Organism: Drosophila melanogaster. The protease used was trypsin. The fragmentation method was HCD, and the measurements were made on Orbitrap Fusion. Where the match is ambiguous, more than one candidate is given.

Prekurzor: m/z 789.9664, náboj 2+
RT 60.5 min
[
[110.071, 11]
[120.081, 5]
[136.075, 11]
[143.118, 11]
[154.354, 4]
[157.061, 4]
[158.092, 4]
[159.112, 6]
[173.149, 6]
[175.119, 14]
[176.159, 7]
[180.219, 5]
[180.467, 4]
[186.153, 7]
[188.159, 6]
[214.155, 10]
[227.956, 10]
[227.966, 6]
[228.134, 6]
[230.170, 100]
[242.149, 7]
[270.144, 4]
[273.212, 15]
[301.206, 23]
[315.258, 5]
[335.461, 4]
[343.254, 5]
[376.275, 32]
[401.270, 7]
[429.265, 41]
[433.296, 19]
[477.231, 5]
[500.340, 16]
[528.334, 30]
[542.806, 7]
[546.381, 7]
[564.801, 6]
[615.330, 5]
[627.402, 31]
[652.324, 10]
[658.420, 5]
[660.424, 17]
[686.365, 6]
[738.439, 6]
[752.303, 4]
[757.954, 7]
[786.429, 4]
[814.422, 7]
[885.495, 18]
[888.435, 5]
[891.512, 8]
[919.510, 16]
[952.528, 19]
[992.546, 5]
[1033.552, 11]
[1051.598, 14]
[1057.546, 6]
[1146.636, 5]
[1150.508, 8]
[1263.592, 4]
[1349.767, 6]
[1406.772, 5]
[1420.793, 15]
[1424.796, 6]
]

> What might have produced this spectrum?
[TMT6plex]-AQVVYENLGK[TMT6plex]
Probability: 99%
Other contenders: none close

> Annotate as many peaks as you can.
136.075 is imm(Y), 228.134 is QV internal, 230.170 is whole tag, 273.212 is a1, 301.206 is b1, 376.275 is y1, 401.270 is a2, 429.265 is b2, 433.296 is y2, 500.340 is a3, 528.334 is b3, 546.381 is y3, 627.402 is b4, 660.424 is y4, 891.512 is a6, 919.510 is b6, 952.528 is y6, 1033.552 is b7, 1051.598 is y7, 1146.636 is b8

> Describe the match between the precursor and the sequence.
Theoretical m/z 789.9664; mass error 0.0 ppm.